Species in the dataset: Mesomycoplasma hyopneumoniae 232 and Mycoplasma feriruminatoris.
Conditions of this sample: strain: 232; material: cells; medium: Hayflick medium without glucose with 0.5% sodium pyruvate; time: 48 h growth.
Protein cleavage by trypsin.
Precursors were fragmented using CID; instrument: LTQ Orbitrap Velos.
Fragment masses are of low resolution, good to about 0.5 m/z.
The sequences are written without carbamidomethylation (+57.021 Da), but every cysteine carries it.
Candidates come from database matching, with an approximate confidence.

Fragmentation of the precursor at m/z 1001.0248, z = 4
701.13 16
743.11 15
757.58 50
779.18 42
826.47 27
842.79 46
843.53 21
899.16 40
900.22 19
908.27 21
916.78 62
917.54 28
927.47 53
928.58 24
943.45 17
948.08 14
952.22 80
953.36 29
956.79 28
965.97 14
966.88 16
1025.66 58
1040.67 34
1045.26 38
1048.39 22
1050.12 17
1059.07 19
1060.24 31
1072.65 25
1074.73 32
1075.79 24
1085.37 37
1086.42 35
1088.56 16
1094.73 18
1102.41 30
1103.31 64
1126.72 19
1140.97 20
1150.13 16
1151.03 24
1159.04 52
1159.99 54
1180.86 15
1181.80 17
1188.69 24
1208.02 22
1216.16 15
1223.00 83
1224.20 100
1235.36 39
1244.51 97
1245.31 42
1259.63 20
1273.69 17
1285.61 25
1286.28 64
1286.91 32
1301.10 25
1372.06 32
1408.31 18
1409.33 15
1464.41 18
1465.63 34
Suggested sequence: YRGVN[+0.9840]PTQGVISQLGLIDSVAFKPSIANFTSDYQSVK, low; YRGVNPTQ[+0.9840]GVISQLGLIDSVAFKPSIANFTSDYQSVK, very low; YRGVNPTQGVISQLGLIDSVAFKPSIANFTSDYQSVK selected as M+1, very low; YRGVNPTQGVISQ[+0.9840]LGLIDSVAFKPSIANFTSDYQSVK, very low
Precursor neutral mass: 4000.070 Da
Peak labels, taking the likeliest candidate:
  826.47 y7
  927.47 y8
  928.58 y8 M+1
  948.08 b18-H2O^2+
  952.22 y17^2+
  1025.66 b29^3+
  1045.26 y19^2+
  1050.12 b20^2+
  1074.73 y9
  1075.79 y9 M+1
  1088.56 b31^3+
  1102.41 y20^2+
  1150.13 b22-H2O^2+ or y21-H2O^2+
  1159.04 y21^2+ or b22^2+
  1188.69 y10
  1223.00 b23^2+
  1244.51 y23^2+
  1259.63 y11
  1273.69 b12
  1301.10 y24^2+
  1372.06 b26^2+
  1408.31 y26^2+
  1464.41 b28^2+